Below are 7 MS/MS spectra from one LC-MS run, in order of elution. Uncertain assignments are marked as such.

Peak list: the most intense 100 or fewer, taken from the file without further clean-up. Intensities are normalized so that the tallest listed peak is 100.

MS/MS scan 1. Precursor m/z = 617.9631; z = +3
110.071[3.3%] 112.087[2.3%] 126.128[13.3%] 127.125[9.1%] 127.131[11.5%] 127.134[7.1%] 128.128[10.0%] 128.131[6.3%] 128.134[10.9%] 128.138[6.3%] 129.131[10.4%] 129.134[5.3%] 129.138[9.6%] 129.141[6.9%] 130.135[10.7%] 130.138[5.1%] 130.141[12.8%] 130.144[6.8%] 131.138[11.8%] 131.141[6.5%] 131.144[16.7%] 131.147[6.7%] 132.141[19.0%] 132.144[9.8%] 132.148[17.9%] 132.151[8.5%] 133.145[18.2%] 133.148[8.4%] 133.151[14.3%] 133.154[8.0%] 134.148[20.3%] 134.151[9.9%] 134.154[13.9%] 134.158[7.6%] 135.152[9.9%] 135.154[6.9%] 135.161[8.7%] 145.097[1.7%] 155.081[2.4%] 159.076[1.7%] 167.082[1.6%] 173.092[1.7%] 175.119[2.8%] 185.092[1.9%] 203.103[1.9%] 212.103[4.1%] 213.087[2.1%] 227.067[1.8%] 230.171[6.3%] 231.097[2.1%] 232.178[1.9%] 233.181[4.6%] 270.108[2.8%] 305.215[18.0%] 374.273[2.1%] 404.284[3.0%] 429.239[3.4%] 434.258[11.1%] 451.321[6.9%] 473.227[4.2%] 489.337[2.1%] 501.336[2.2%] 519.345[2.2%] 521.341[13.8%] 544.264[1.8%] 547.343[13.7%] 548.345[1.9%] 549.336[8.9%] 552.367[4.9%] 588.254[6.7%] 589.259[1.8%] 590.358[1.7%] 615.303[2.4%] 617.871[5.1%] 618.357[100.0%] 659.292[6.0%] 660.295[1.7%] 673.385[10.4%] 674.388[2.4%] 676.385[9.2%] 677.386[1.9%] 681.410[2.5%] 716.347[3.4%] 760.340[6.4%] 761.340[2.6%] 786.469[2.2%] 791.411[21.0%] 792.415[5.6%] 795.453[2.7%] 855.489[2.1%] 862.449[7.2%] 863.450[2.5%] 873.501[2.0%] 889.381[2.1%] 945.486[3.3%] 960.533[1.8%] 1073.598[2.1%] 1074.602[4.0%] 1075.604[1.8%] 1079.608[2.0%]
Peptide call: no reliable match

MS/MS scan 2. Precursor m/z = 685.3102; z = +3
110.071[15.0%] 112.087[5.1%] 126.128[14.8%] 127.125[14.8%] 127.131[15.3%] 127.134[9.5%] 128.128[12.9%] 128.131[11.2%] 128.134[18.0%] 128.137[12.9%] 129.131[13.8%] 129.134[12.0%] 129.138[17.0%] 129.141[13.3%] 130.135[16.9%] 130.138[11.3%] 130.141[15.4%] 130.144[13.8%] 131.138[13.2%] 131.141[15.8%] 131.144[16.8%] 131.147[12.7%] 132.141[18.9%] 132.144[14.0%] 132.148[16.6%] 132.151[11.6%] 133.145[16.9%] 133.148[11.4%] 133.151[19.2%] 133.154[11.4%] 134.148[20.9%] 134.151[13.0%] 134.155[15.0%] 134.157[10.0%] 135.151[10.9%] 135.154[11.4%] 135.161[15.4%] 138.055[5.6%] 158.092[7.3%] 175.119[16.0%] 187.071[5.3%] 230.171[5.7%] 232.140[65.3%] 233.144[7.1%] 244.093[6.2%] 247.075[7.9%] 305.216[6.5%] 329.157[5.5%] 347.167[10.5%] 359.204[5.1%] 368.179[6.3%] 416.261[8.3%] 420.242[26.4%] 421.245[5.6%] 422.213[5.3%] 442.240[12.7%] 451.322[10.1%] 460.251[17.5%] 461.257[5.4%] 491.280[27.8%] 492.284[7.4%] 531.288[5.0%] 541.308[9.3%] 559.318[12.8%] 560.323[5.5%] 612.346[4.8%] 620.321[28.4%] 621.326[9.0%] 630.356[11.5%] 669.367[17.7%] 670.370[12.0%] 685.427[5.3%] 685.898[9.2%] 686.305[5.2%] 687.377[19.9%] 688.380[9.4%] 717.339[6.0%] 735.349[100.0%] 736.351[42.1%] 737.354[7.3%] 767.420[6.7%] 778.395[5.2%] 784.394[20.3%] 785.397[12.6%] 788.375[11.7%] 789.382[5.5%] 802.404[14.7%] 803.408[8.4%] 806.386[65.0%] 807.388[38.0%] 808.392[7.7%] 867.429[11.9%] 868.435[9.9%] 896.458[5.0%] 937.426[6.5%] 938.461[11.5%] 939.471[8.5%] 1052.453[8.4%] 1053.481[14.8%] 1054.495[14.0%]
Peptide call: (+304.21)-DAEDAMDAM(+15.99)D(-18.01)GAVLDGR
Estimated probability: 50%
Runners-up: (+304.21)-DAEDAMDAM(+15.99)DGAVLD(-18.01)GR, probability 35%
The peaks do not settle the modification site.
Fragment matches (first sequence): 112.09 is imm(R-NH3) | 126.13 is reporter ion | 127.13 is reporter ion | 127.13 is reporter ion | 127.13 is reporter ion | 128.13 is reporter ion | 128.13 is reporter ion | 128.13 is reporter ion | 128.14 is reporter ion | 129.13 is reporter ion | 129.13 is reporter ion | 129.14 is reporter ion | 129.14 is reporter ion | 130.14 is reporter ion | 130.14 is reporter ion | 130.14 is reporter ion | 130.14 is reporter ion | 131.14 is reporter ion | 131.14 is reporter ion | 131.14 is reporter ion | 131.15 is reporter ion | 132.14 is reporter ion | 132.14 is reporter ion | 132.15 is reporter ion | 132.15 is reporter ion | 133.15 is reporter ion | 133.15 is reporter ion | 133.15 is reporter ion | 133.15 is reporter ion | 134.15 is reporter ion | 134.15 is reporter ion | 134.16 is reporter ion | 134.16 is reporter ion | 135.15 is reporter ion | 135.15 is reporter ion | 135.16 is reporter ion | 158.09 is y1-NH3+ | 175.12 is y1+ | 187.07 is int DA | 232.14 is y2+ | 233.14 is y2+ 13C | 247.08 is int MD | 305.22 is cleaved tag | 329.16 is y3-H2O+ | 347.17 is y3+ | 420.24 is b1+ | 421.25 is b1+ 13C | 442.24 is y4-H2O+ | 460.25 is y4+ | 461.26 is y4+ 13C | 491.28 is b2+ | 492.28 is b2+ 13C | 541.31 is y5-H2O+ | 559.32 is y5+ | 560.32 is y5+ 13C | 612.35 is y6-H2O+ | 620.32 is b3+ | 621.33 is b3+ 13C | 630.36 is y6+ | 669.37 is y7-H2O+ | 670.37 is y7-H2O+ 13C | 687.38 is y7+ | 688.38 is y7+ 13C | 717.34 is b4-H2O+ | 735.35 is b4+ | 736.35 is b4+ 13C | 737.35 is b4+ 13C2 | 778.40 is a5+ | 784.39 is y8+ | 785.40 is y8+ 13C | 788.38 is b5-H2O+ | 789.38 is b5-H2O+ 13C | 806.39 is b5+ | 807.39 is b5+ 13C | 808.39 is b5+ 13C2 | 867.43 is y9-CH4SO+ | 868.44 is y9-CH4SO+ 13C | 937.43 is b6+ | 1052.45 is b7+

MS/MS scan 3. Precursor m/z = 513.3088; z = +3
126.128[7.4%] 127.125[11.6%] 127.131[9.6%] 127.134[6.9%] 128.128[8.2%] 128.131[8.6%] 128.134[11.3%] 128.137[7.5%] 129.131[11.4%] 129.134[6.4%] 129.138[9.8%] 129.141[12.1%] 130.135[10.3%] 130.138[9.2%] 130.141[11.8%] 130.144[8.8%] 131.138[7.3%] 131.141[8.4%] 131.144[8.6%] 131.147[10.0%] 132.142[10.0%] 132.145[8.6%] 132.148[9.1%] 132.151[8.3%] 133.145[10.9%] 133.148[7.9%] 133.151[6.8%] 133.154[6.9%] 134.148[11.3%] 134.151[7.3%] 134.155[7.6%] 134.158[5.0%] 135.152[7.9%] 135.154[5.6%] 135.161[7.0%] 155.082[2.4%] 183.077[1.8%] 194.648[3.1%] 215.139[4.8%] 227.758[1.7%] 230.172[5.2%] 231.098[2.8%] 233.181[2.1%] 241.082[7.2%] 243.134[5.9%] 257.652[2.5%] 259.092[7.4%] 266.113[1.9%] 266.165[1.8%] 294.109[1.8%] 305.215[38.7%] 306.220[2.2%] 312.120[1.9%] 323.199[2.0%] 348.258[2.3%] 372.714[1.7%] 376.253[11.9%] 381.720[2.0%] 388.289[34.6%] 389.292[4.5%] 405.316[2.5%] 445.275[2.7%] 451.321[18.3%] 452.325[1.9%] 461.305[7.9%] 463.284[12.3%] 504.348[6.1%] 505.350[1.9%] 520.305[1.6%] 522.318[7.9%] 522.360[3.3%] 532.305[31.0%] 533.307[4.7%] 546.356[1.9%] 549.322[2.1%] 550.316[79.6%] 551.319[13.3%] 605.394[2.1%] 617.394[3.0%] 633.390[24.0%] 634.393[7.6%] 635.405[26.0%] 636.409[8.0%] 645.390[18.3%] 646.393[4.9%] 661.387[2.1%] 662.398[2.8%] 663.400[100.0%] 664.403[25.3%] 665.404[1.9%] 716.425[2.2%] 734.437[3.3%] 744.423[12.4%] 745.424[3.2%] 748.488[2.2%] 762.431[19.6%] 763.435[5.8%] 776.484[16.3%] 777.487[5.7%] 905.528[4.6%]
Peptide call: (+304.21)-ASSLIEE(-18.01)AK(+304.21)
Estimated probability: 85%
Runners-up: -
Intensity explained: 89% | Bonds covered: 8 of 8 | Stretches of unproven order: none
Fragment matches: 126.13 is reporter ion | 127.13 is reporter ion | 127.13 is reporter ion | 127.13 is reporter ion | 128.13 is reporter ion | 128.13 is reporter ion | 128.13 is reporter ion | 128.14 is reporter ion | 129.13 is reporter ion | 129.13 is reporter ion | 129.14 is reporter ion | 129.14 is reporter ion | 130.14 is reporter ion | 130.14 is reporter ion | 130.14 is reporter ion | 130.14 is reporter ion | 131.14 is reporter ion | 131.14 is reporter ion | 131.14 is reporter ion | 131.15 is reporter ion | 132.14 is reporter ion | 132.15 is reporter ion | 132.15 is reporter ion | 132.15 is reporter ion | 133.15 is reporter ion | 133.15 is reporter ion | 133.15 is reporter ion | 133.15 is reporter ion | 134.15 is reporter ion | 134.15 is reporter ion | 134.16 is reporter ion | 134.16 is reporter ion | 135.15 is reporter ion | 135.15 is reporter ion | 135.16 is reporter ion | 155.08 is int E(-18.01)A-CO | 183.08 is int E(-18.01)A | 215.14 is int IE-CO | 241.08 is int EE(-18.01) | 243.13 is int IE | 294.11 is int EE(-18.01)A-H2O | 305.22 is cleaved tag | 306.22 is cleaved tag 13C | 312.12 is int EE(-18.01)A | 348.26 is a1+ | 372.71 is y4-H2O++ | 376.25 is b1+ | 381.72 is y4++ | 445.28 is b2-H2O+ | 451.32 is y1+ | 452.33 is y1+ 13C | 463.28 is b2+ | 504.35 is y2-H2O+ | 505.35 is y2-H2O+ 13C | 522.32 is a3+ | 522.36 is y2+ | 532.31 is b3-H2O+ | 533.31 is b3-H2O+ 13C | 550.32 is b3+ | 551.32 is b3+ 13C | 633.39 is y3+ | 634.39 is y3+ 13C | 635.41 is a4+ | 636.41 is a4+ 13C | 645.39 is b4-H2O+ | 646.39 is b4-H2O+ 13C | 663.40 is b4+ | 664.40 is b4+ 13C | 665.40 is b4+ 13C2 | 744.42 is y4-H2O+ | 745.42 is y4-H2O+ 13C | 748.49 is a5+ | 762.43 is y4+ | 763.44 is y4+ 13C | 776.48 is b5+ | 777.49 is b5+ 13C | 905.53 is b6+

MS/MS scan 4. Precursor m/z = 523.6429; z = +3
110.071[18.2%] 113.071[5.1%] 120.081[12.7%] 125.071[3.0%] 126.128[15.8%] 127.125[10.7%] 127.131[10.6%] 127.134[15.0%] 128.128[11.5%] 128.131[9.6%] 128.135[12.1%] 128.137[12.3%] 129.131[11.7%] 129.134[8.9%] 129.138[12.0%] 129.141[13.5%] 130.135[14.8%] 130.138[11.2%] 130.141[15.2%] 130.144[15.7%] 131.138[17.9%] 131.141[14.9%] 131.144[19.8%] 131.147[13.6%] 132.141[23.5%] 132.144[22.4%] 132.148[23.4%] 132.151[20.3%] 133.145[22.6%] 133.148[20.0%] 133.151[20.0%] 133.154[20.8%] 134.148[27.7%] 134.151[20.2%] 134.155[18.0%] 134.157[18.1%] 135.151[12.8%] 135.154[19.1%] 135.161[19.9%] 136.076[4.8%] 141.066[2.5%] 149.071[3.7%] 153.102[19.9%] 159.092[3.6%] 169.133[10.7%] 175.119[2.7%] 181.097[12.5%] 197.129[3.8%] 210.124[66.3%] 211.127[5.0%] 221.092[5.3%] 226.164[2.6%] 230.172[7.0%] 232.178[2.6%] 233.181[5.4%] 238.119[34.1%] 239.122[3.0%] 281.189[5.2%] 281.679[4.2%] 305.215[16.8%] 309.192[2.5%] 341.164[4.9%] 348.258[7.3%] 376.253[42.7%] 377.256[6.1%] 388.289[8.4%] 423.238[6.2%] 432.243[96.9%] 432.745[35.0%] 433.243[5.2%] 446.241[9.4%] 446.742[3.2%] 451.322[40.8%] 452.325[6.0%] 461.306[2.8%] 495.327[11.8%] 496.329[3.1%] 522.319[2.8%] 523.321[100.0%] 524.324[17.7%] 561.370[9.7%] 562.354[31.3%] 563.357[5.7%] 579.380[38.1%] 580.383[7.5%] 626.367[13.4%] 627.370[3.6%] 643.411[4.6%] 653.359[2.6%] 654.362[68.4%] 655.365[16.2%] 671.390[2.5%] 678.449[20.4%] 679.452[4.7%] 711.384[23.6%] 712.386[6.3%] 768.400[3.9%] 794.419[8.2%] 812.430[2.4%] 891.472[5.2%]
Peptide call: (+304.21)-AFMGT(-18.01)PVQK(+304.21)
Estimated probability: 90%
Runners-up: -
Intensity explained: 71% | Bonds covered: 7 of 8 | Stretches of unproven order: F2-M3
Fragment matches: 113.07 is int GT(-18.01)-CO | 120.08 is imm(F) | 126.13 is reporter ion | 127.13 is reporter ion | 127.13 is reporter ion | 127.13 is reporter ion | 128.13 is reporter ion | 128.13 is reporter ion | 128.14 is reporter ion | 128.14 is reporter ion | 129.13 is reporter ion | 129.13 is reporter ion | 129.14 is reporter ion | 129.14 is reporter ion | 130.14 is reporter ion | 130.14 is reporter ion | 130.14 is reporter ion | 130.14 is reporter ion | 131.14 is reporter ion | 131.14 is reporter ion | 131.14 is reporter ion | 131.15 is reporter ion | 132.14 is reporter ion | 132.14 is reporter ion | 132.15 is reporter ion | 132.15 is reporter ion | 133.15 is reporter ion | 133.15 is reporter ion | 133.15 is reporter ion | 133.15 is reporter ion | 134.15 is reporter ion | 134.15 is reporter ion | 134.16 is reporter ion | 134.16 is reporter ion | 135.15 is reporter ion | 135.15 is reporter ion | 135.16 is reporter ion | 141.07 is int GT(-18.01) | 153.10 is int T(-18.01)P-CO | 169.13 is int PV-CO | 181.10 is int T(-18.01)P | 197.13 is int PV | 226.16 is y1++ | 238.12 is int GT(-18.01)P | 239.12 is int GT(-18.01)P 13C | 281.68 is y2-NH3++ | 305.22 is cleaved tag | 348.26 is a1+ | 376.25 is b1+ | 377.26 is b1+ 13C | 451.32 is y1+ | 452.33 is y1+ 13C | 495.33 is a2+ | 496.33 is a2+ 13C | 561.37 is y2-H2O+ | 562.35 is y2-NH3+ | 563.36 is y2-NH3+ 13C | 579.38 is y2+ | 580.38 is y2+ 13C | 626.37 is a3+ | 627.37 is a3+ 13C | 654.36 is b3+ | 655.37 is b3+ 13C | 678.45 is y3+ | 679.45 is y3+ 13C | 711.38 is b4+ | 712.39 is b4+ 13C | 794.42 is b5+ | 891.47 is b6+

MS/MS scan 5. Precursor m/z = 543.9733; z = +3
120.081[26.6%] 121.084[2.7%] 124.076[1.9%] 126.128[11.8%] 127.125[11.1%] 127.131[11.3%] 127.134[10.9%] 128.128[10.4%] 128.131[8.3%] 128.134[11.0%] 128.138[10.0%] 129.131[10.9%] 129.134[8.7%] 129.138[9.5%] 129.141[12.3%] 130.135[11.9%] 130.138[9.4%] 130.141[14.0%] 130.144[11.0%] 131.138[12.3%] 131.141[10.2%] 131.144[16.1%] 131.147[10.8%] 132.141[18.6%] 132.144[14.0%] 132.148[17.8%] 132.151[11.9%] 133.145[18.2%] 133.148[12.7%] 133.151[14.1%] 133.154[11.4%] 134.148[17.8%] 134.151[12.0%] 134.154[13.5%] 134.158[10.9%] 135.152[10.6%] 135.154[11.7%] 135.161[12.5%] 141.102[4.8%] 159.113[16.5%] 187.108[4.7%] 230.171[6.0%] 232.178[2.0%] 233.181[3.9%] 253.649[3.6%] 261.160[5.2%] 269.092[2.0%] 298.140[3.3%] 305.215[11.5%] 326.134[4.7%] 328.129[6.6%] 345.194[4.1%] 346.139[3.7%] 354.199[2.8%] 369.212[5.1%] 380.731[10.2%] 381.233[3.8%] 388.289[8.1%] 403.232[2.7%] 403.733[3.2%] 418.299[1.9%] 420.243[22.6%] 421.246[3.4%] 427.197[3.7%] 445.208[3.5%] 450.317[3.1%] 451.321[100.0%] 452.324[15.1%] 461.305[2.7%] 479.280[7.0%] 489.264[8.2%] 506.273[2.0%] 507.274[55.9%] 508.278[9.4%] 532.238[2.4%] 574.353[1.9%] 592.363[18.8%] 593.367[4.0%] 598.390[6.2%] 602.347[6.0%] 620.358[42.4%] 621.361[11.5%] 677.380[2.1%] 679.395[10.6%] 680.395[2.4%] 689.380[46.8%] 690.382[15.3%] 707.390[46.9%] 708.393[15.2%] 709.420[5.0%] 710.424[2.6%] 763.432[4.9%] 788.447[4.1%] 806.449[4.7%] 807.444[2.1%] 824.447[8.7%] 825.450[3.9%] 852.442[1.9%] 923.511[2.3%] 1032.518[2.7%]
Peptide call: (+304.21)-DSLSVN(-17.03)EFK(+304.21)
Estimated probability: 75%
Runners-up: -
Fragment matches: 120.08 is imm(F) | 121.08 is imm(F) 13C | 126.13 is reporter ion | 127.13 is reporter ion | 127.13 is reporter ion | 127.13 is reporter ion | 128.13 is reporter ion | 128.13 is reporter ion | 128.13 is reporter ion | 128.14 is reporter ion | 129.13 is reporter ion | 129.13 is reporter ion | 129.14 is reporter ion | 129.14 is reporter ion | 130.14 is reporter ion | 130.14 is reporter ion | 130.14 is reporter ion | 130.14 is reporter ion | 131.14 is reporter ion | 131.14 is reporter ion | 131.14 is reporter ion | 131.15 is reporter ion | 132.14 is reporter ion | 132.14 is reporter ion | 132.15 is reporter ion | 132.15 is reporter ion | 133.15 is reporter ion | 133.15 is reporter ion | 133.15 is reporter ion | 133.15 is reporter ion | 134.15 is reporter ion | 134.15 is reporter ion | 134.15 is reporter ion | 134.16 is reporter ion | 135.15 is reporter ion | 135.15 is reporter ion | 135.16 is reporter ion | 159.11 is int SV-CO | 187.11 is int SV | 305.22 is cleaved tag | 326.13 is int VN(-17.03)E | 420.24 is b1+ | 421.25 is b1+ 13C | 451.32 is y1+ | 452.32 is y1+ 13C | 479.28 is a2+ | 489.26 is b2-H2O+ | 507.27 is b2+ | 508.28 is b2+ 13C | 592.36 is a3+ | 593.37 is a3+ 13C | 598.39 is y2+ | 602.35 is b3-H2O+ | 620.36 is b3+ | 621.36 is b3+ 13C | 679.40 is a4+ | 680.40 is a4+ 13C | 689.38 is b4-H2O+ | 690.38 is b4-H2O+ 13C | 707.39 is b4+ | 708.39 is b4+ 13C | 709.42 is y3-H2O+ | 710.42 is y3-H2O+ 13C | 788.45 is b5-H2O+ | 824.45 is y4+ | 825.45 is y4+ 13C | 923.51 is y5+ | 1032.52 is b7+

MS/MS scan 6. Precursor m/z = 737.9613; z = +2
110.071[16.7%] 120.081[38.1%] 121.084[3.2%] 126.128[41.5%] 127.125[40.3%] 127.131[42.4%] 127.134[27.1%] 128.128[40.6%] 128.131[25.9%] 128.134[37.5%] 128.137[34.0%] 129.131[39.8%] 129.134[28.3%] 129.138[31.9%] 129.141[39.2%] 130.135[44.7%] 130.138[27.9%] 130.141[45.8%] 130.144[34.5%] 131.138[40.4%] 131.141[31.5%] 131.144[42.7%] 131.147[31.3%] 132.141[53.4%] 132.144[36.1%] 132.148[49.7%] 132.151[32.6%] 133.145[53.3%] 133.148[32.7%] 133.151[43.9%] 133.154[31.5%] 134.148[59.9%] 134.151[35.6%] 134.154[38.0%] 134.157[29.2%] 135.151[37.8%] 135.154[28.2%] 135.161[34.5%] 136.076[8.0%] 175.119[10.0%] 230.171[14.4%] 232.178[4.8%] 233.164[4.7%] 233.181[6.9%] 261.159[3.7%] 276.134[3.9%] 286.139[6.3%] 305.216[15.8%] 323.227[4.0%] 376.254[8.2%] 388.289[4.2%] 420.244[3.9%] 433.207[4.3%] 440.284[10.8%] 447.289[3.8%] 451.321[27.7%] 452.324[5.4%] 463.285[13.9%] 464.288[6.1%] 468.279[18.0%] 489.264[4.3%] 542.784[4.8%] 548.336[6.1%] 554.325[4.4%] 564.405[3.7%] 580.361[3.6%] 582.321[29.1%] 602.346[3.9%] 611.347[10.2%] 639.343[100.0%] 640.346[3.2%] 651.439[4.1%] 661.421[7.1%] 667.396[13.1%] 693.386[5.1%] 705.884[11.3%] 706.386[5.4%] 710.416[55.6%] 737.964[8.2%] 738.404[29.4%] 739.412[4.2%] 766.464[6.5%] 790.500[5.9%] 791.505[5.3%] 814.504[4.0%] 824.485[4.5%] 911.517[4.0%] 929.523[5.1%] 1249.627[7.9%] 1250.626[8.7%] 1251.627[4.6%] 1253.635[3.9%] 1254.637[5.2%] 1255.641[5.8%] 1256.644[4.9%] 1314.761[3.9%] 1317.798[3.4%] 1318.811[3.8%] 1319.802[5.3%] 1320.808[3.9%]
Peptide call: (+304.21)-AATLYSLK(+304.21)
Estimated probability: 90%
Runners-up: -
Intensity explained: 72% | Bonds covered: 7 of 7 | Specificity: one end was not made by the enzyme | Stretches of unproven order: none
Fragment matches: 126.13 is reporter ion | 127.13 is reporter ion | 127.13 is reporter ion | 127.13 is reporter ion | 128.13 is reporter ion | 128.13 is reporter ion | 128.13 is reporter ion | 128.14 is reporter ion | 129.13 is reporter ion | 129.13 is reporter ion | 129.14 is reporter ion | 129.14 is reporter ion | 130.14 is reporter ion | 130.14 is reporter ion | 130.14 is reporter ion | 130.14 is reporter ion | 131.14 is reporter ion | 131.14 is reporter ion | 131.14 is reporter ion | 131.15 is reporter ion | 132.14 is reporter ion | 132.14 is reporter ion | 132.15 is reporter ion | 132.15 is reporter ion | 133.15 is reporter ion | 133.15 is reporter ion | 133.15 is reporter ion | 133.15 is reporter ion | 134.15 is reporter ion | 134.15 is reporter ion | 134.15 is reporter ion | 134.16 is reporter ion | 135.15 is reporter ion | 135.15 is reporter ion | 135.16 is reporter ion | 136.08 is imm(Y) | 305.22 is cleaved tag | 376.25 is b1+ | 447.29 is b2+ | 451.32 is y1+ | 452.32 is y1+ 13C | 548.34 is b3+ | 564.41 is y2+ | 651.44 is y3+ | 661.42 is b4+ | 737.96 is p++ | 814.50 is y4+ | 824.49 is b5+ | 911.52 is b6+

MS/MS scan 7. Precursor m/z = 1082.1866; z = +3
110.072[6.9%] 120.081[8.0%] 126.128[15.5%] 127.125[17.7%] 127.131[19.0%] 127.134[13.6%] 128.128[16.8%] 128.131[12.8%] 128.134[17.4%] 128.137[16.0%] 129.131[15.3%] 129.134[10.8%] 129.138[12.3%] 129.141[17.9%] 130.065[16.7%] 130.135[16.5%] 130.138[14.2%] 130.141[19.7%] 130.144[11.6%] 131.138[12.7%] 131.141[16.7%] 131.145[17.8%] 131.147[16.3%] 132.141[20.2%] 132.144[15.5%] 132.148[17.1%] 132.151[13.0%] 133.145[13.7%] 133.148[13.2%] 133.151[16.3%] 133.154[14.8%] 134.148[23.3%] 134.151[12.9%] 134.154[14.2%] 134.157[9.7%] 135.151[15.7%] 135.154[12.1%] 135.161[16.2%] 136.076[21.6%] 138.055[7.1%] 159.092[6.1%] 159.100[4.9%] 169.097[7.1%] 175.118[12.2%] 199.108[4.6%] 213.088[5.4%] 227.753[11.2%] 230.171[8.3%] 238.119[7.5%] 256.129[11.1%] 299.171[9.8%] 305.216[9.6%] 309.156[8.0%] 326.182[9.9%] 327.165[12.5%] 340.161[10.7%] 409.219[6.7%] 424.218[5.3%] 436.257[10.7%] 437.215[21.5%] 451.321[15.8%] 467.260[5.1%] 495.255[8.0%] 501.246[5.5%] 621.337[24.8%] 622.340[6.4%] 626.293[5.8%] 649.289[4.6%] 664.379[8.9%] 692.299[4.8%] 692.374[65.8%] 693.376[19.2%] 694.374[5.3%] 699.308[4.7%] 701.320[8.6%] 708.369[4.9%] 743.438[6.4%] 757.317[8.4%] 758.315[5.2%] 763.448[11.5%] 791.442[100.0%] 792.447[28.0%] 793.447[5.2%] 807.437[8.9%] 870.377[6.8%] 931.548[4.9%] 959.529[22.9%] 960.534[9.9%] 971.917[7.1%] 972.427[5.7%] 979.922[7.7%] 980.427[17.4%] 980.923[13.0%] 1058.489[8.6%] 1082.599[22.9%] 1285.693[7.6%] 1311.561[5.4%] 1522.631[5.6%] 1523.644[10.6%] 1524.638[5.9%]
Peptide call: (+304.21)-MGQAVPAPTGAPPGGQPDYSAAW(+31.99)AEYYR
Estimated probability: 30%
Runners-up: -
Fragment matches: 126.13 is reporter ion | 127.13 is reporter ion | 127.13 is reporter ion | 127.13 is reporter ion | 128.13 is reporter ion | 128.13 is reporter ion | 128.13 is reporter ion | 128.14 is reporter ion | 129.13 is reporter ion | 129.13 is reporter ion | 129.14 is reporter ion | 129.14 is reporter ion | 130.14 is reporter ion | 130.14 is reporter ion | 130.14 is reporter ion | 130.14 is reporter ion | 131.14 is reporter ion | 131.14 is reporter ion | 131.15 is reporter ion | 131.15 is reporter ion | 132.14 is reporter ion | 132.14 is reporter ion | 132.15 is reporter ion | 132.15 is reporter ion | 133.15 is reporter ion | 133.15 is reporter ion | 133.15 is reporter ion | 133.15 is reporter ion | 134.15 is reporter ion | 134.15 is reporter ion | 134.15 is reporter ion | 134.16 is reporter ion | 135.15 is reporter ion | 135.15 is reporter ion | 135.16 is reporter ion | 136.08 is imm(Y) | 159.09 is imm(W) | 169.10 is int PA | 175.12 is y1+ | 199.11 is int PT | 213.09 is int PD | 238.12 is int PTG-H2O | 256.13 is int PTG | 299.17 is int QAV | 305.22 is cleaved tag | 309.16 is int PPGG | 327.17 is int APTG | 340.16 is int PGGQ | 424.22 is int PAPTG | 436.26 is b1+ | 437.22 is int PPGGQ | 495.26 is int PAPTGA | 501.25 is y3+ | 621.34 is b3+ | 622.34 is b3+ 13C | 664.38 is a4+ | 692.37 is b4+ | 693.38 is b4+ 13C | 694.37 is b4+ 13C2 | 701.32 is y5+ | 763.45 is a5+ | 791.44 is b5+ | 792.45 is b5+ 13C | 793.45 is b5+ 13C2 | 959.53 is b7+ | 960.53 is b7+ 13C | 971.92 is y17-NH3++ | 980.43 is y17++ | 980.92 is y17++ 13C | 1285.69 is b11+ | 1311.56 is y10+ | 1523.64 is y12+ | 1524.64 is y12+ 13C

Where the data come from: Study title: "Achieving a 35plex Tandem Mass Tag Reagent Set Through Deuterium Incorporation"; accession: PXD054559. The material is from Homo sapiens. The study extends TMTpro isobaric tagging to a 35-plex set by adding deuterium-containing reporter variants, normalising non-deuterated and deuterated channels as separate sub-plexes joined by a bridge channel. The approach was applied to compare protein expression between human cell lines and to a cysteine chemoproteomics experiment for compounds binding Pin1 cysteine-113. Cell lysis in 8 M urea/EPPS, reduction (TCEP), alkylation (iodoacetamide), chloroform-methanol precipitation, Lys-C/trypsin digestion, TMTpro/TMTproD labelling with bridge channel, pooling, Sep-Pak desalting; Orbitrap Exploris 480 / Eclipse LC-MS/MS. Sample conditions: material: cells. The digesting enzyme was trypsin. Tandem mass spectra were obtained by HCD.